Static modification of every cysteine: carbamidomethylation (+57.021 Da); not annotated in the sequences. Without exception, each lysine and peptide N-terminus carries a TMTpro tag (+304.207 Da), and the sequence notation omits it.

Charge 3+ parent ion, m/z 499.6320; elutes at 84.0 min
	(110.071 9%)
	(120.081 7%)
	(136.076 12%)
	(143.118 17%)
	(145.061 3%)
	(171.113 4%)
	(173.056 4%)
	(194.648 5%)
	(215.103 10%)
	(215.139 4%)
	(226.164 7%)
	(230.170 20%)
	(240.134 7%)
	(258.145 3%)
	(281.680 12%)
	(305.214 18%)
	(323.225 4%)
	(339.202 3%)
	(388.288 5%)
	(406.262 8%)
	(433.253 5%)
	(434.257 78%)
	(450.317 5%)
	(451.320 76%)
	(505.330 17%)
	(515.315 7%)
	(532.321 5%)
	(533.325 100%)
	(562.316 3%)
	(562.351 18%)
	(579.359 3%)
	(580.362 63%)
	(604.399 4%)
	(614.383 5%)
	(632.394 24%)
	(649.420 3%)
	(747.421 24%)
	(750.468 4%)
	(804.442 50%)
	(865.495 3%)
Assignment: EVVDGLEK, 99%
Modified residues: only the fixed ones | Calculated monoisotopic mass: 1495.8743 Da | Precursor mass error: -0.1 ppm | Explained intensity: 86% | Species: Homo sapiens | Neutral mass: 1495.874 Da | Order taken from the database: none
Marked peaks: 143.118 is internal-GL-CO, 145.061 is internal-DG-CO, 171.113 is internal-GL, 173.056 is internal-DG, 215.103 is internal-VD, 226.164 is y1^2+, 281.680 is y2-H2O^2+, 305.214 is whole tag, 406.262 is a1, 433.253 is y5^2+, 434.257 is b1, 451.320 is y1, 505.330 is a2, 515.315 is b2-H2O, 532.321 is y7^2+, 533.325 is b2, 562.351 is y2-H2O, 580.362 is y2, 604.399 is a3, 614.383 is b3-H2O, 632.394 is b3, 747.421 is b4, 750.468 is y4, 804.442 is b5, 865.495 is y5

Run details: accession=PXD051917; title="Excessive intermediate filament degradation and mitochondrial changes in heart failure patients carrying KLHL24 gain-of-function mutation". Biological source: Homo sapiens. Cleaved with trypsin. The measurements used Orbitrap Exploris 480 as the mass spectrometer and HCD for fragmentation.